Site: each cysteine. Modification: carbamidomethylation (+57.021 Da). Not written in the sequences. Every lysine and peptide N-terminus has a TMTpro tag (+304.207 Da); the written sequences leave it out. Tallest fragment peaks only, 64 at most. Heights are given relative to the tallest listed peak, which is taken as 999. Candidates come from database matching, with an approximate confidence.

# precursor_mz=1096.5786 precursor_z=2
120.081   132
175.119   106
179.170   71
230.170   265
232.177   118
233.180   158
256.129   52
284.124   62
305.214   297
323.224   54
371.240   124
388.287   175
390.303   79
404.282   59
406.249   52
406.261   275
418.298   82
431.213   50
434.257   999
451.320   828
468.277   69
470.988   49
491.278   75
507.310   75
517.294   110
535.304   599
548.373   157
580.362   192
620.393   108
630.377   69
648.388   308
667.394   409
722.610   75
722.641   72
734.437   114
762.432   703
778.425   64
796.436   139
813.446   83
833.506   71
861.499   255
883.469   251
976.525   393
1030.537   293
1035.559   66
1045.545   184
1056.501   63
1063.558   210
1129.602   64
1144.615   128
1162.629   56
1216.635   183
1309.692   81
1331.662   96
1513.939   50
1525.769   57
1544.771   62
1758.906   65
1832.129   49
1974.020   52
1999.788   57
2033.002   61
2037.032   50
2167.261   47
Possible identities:
* ETLNVDSVFSESEK | almost certain
Modified residues: only the fixed ones
Error: -3.6 ppm
Bond coverage: 13 of 13
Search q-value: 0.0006
Observed mass: 2191.143 Da
Order not shown by the fragments: none
Marked peaks:
120.081: imm(F)
305.214: tag ion
406.261: a1
434.257: b1
451.320: y1
507.310: a2
517.294: b2-H2O
535.304: b2
580.362: y2
620.393: a3
630.377: b3-H2O
648.388: b3
667.394: y3
734.437: a4
762.432: b4
778.425: y4-H2O
796.436: y4
833.506: a5
861.499: b5
883.469: y5
976.525: b6
1030.537: y6
1035.559: a7
1045.545: b7-H2O
1063.558: b7
1129.602: y7
1144.615: b8-H2O
1162.629: b8
1216.635: y8
1309.692: b9
1331.662: y9
1525.769: b11
1544.771: y11
1758.906: y13

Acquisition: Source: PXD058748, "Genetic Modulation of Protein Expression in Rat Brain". The sample under study is from Rattus norvegicus. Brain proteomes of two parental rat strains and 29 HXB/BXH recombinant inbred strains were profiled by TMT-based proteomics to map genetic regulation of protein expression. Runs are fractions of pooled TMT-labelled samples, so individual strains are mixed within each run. Conditions of this sample: material: whole brain. The proteins were cleaved with trypsin. Mass spectrometer Orbitrap Fusion, fragmentation HCD.